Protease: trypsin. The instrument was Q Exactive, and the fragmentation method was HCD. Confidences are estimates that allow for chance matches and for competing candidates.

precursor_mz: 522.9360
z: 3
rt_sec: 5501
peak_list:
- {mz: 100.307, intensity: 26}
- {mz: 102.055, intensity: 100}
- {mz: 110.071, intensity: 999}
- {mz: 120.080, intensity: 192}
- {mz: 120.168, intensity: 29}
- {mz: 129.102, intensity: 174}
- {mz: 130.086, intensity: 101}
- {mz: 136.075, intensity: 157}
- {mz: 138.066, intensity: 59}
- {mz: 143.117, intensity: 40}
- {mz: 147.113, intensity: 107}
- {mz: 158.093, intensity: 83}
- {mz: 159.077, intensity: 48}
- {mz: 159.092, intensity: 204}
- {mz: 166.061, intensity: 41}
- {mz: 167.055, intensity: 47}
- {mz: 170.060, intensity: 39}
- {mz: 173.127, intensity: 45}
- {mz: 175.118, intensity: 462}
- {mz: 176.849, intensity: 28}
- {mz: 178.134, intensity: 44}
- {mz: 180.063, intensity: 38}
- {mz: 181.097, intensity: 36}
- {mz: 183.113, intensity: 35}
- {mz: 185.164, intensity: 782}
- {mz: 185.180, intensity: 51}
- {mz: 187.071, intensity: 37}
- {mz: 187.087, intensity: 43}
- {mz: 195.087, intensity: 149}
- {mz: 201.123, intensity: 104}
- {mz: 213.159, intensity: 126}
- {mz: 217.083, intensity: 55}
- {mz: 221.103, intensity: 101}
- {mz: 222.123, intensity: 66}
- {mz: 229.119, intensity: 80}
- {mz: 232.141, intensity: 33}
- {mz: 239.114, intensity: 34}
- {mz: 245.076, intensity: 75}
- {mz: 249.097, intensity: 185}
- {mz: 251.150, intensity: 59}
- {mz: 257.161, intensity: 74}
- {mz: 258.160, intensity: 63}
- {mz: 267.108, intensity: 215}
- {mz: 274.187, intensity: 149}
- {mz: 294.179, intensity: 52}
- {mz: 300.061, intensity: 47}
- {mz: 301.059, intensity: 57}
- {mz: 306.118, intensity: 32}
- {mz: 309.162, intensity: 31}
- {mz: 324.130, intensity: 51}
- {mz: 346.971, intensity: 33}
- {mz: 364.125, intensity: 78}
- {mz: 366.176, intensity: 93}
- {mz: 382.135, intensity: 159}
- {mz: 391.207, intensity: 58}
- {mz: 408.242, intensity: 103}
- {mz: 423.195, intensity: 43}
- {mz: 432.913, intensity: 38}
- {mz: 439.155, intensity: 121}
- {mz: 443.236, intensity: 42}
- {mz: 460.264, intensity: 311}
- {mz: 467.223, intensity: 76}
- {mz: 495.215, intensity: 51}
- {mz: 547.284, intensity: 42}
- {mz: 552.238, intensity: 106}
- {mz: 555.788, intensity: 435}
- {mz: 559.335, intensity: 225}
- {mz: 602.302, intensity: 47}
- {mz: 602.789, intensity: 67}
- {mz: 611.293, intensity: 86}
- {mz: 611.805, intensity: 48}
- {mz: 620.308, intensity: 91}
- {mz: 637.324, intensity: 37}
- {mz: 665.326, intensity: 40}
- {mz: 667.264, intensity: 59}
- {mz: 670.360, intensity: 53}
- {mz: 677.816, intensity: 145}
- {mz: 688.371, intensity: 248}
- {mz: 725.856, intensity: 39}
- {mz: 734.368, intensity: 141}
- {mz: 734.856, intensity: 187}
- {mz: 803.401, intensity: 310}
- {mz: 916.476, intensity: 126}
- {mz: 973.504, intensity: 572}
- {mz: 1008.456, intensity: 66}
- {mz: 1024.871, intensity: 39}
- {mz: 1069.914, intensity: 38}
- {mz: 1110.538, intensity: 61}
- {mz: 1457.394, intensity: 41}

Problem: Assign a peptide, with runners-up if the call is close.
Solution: VLDEHGIDEVWVR (99%)

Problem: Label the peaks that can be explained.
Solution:
mz,ion
102.055,imm. E
110.071,imm. H
158.093,y1-NH3
159.092,imm. W
175.118,y1
185.164,a2
195.087,int(HG)
201.123,int(LD-CO)
213.159,b2
217.083,int(DE-CO)
222.123,y3-NH3++
229.119,int(LD)
239.114,int(EH-CO)
245.076,int(DE)
249.097,int(EH-H2O)
257.161,y2-NH3
267.108,int(EH)
274.187,y2
306.118,int(EHG-H2O)
324.130,int(EHG)
364.125,int(DEH-H2O)
382.135,int(DEH)
423.195,int(HGID)
439.155,int(DEHG)
443.236,y3-NH3
460.264,y3
495.215,int(LDEH)
555.788,y9++
559.335,y4
611.293,y10-H2O++
620.308,y10++
670.360,y5-H2O
677.816,y11++
688.371,y5
725.856,y12-NH3++
734.368,y12++
803.401,y6
916.476,y7
973.504,y8
1008.456,b9

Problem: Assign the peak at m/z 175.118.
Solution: For m/z 175.118, the assignment is y1: the last residue (R), charge 1+.

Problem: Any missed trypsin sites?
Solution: Missed sites: 0.